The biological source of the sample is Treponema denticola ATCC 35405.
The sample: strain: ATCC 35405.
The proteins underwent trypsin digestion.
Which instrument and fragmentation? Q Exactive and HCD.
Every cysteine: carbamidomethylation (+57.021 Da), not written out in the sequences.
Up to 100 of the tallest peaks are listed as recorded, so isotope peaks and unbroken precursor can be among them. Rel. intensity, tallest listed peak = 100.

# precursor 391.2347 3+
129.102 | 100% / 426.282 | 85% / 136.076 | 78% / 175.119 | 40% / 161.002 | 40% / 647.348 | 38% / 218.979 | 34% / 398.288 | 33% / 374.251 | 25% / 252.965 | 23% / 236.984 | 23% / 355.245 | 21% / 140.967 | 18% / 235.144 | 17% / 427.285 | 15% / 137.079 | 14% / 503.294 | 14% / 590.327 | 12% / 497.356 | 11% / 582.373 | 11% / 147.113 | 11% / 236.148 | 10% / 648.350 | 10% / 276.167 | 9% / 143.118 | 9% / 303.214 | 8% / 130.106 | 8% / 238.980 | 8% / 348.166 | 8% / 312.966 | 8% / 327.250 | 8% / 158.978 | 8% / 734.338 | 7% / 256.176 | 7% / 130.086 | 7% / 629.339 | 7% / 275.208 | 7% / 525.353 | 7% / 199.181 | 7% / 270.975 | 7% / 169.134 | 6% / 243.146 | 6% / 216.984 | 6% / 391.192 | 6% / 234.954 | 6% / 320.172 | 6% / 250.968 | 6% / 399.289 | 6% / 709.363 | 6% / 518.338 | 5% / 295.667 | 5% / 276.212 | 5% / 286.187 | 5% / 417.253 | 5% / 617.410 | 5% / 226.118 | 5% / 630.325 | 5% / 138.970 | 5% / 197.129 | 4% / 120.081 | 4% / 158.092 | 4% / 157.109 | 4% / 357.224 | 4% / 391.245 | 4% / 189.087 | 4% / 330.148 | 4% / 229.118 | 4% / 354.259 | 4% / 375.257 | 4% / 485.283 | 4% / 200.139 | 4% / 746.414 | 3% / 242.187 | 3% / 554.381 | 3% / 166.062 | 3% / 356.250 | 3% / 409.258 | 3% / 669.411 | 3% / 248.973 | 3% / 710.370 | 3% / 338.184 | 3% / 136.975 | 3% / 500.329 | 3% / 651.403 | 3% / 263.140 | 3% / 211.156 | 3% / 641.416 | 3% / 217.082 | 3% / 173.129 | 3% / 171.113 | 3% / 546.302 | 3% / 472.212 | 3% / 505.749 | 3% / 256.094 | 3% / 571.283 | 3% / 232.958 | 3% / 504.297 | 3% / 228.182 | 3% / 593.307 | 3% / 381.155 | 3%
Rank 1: RVVAVGSEAKR
How sure: 99%
Other possibilities: nothing close
Modified residues: none
Molecular formula: C49H90N18O15
Explained intensity: 41%
Bond coverage: 9 of 10
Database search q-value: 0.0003
Source protein: Cell shape-determining protein MreB (mreB, Q73N07)
Location: 45-55
Species: Treponema denticola
Measured neutral mass: 1170.682 Da
Annotation:
  175.119 y1
  303.214 y2
  374.251 y3
  503.294 y4
  590.327 y5
  295.667 y5^2
  647.348 y6
  746.414 y7
  256.176 b2
  355.245 b3
  426.282 b4
  525.353 b5
  582.373 b6
  669.411 b7
  157.109 y1-H2O
  158.092 y1-NH3
  286.187 y2-NH3
  357.224 y3-NH3
  485.283 y4-H2O
  243.146 y4-H2O^2
  629.339 y6-H2O
  630.325 y6-NH3
  120.081 b2-NH3^2
  409.258 b4-NH3
  228.182 a2
  327.250 a3
  398.288 a4
  497.356 a5
  554.381 a6
  356.250 b3 isotope
  375.257 y3 isotope
  399.289 a4 isotope
  427.285 b4 isotope
  504.297 y4 isotope
  648.350 y6 isotope